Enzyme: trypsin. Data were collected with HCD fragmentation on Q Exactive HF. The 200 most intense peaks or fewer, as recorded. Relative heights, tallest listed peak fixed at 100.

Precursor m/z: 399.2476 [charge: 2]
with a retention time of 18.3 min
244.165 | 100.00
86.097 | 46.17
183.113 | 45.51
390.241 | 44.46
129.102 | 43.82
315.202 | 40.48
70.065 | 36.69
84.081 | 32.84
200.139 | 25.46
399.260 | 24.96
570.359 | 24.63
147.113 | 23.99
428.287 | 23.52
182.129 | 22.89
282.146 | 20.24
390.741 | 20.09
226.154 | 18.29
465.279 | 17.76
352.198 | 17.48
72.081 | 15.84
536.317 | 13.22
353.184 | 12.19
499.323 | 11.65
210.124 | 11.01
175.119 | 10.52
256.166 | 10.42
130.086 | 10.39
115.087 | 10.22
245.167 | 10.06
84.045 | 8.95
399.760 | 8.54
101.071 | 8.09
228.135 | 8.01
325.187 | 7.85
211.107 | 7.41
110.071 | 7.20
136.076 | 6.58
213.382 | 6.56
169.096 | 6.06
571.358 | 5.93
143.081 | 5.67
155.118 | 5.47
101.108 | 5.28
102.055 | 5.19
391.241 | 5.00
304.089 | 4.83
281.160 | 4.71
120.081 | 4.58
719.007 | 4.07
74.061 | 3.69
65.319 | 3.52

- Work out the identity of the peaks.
  y1 +K	147.113
y2 +P	244.165
y3 +A	315.202
y4 +I	428.287
y5 +A	499.323
y6 +A	570.359
b2 +QV	228.135
y1-H2O	129.102
y1-NH3	130.086
y2-H2O	226.154
b2-H2O	210.124
b2-NH3	211.107
b3-H2O	281.160
b3-NH3	282.146
b4-H2O	352.198
b4-NH3	353.184
b5-H2O	465.279
b6-H2O	536.317
a1	101.071
a2	200.139
prec-H2O 2+	390.241
internal AA-CO	115.087
internal AA	143.081
internal AP	169.096
internal AAI	256.166
imm. P	70.065
imm. V	72.081
imm. Q-NH3	84.045
imm. K-NH3	84.081
imm. L/I	86.097
imm. K	101.108
y2 isotope	245.167
prec-H2O 2+ isotope	390.741
prec-H2O 2+ 2nd isotope	391.241
y6 isotope	571.358

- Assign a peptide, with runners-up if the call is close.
  1) QVAAIAPK [very strong]